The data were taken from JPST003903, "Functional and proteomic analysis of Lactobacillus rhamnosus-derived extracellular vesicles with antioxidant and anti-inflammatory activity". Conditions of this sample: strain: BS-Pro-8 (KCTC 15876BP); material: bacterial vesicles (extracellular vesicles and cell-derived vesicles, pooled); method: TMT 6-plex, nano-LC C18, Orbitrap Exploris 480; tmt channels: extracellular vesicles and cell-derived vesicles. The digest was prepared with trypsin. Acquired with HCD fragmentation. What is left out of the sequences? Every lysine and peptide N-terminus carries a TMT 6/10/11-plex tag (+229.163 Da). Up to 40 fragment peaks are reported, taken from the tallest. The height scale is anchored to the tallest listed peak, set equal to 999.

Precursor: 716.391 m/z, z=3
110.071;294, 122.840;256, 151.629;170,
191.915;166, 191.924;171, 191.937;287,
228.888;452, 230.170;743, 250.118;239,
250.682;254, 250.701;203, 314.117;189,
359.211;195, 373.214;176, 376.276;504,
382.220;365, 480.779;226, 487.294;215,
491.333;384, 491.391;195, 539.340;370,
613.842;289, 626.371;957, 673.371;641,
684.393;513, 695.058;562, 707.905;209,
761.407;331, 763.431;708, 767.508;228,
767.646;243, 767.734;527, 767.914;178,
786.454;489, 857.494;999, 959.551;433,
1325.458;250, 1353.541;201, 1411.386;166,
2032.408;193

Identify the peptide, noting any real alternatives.
EISNIAPSM(+15.99)PVHSYK
Match confidence: 0.99

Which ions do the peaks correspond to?
ion	m/z
imm(H)	110.071
tag ion	230.170
b1	359.211
y4-H2O 2+	373.214
y1	376.276
y4 2+	382.220
y2	539.340
y3	626.371
b4	673.371
parent-CH4SO 3+	695.058
b12 2+	761.407
y4	763.431
b5	786.454
b6	857.494
y6	959.551